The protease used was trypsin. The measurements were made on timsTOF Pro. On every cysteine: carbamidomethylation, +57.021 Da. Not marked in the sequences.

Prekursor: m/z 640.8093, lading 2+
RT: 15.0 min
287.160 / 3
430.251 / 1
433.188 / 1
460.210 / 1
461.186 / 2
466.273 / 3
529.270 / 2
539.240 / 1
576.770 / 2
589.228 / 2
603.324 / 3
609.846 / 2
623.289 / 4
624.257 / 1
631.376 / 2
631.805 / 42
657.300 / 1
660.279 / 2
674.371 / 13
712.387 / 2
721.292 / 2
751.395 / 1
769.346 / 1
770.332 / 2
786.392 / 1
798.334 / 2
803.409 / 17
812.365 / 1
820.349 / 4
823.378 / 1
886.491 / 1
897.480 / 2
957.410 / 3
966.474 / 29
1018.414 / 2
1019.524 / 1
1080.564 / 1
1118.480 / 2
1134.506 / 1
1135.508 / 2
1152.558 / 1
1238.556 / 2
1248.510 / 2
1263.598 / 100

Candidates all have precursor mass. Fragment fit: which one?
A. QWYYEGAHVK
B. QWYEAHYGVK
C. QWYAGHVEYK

(B)

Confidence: very strong
Marked peaks:
b3-NH3 461.186
y4 466.273
y9(2+) 576.770
y5 603.324
precursor-H2O(2+) 631.805
b5-H2O 660.279
y6 674.371
y7-NH3 786.392
b6-NH3 798.334
y7 803.409
y8 966.474
b8-NH3 1018.414
b9 1134.506
y9-NH3 1135.508
y9 1152.558